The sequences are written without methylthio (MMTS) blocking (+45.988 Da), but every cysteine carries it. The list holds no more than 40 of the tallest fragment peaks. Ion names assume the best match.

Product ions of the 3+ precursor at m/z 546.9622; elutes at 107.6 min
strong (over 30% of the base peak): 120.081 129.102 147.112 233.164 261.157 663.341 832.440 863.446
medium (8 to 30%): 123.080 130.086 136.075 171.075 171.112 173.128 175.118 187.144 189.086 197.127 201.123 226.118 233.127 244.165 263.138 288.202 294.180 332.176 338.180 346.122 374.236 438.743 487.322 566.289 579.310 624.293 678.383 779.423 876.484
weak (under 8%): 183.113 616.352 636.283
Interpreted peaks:
175.118: y1+
338.180: y2+
566.289: y4+
663.341: y5+
332.176: y5++
863.446: b7+
294.180: b5-H2O++
136.075: Y immonium
Sequence: KVYTLEEIPVEYR (90%)
Modified residues: none; Chemical formula: C76H119N17O23; Theoretical neutral mass: 1637.8665 Da; Precursor mass error: -1.0 ppm; From protein: Pre-rRNA-processing protein FHL1 (FHL1, P39521); Location: 447-459

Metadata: Sample from Saccharomyces cerevisiae. Conditions of this sample: material: whole cell lysate, affinity pulldown eluate; medium: YPD; time: mid-exponential phase. Digestion was done with trypsin. Data were collected on Q Exactive.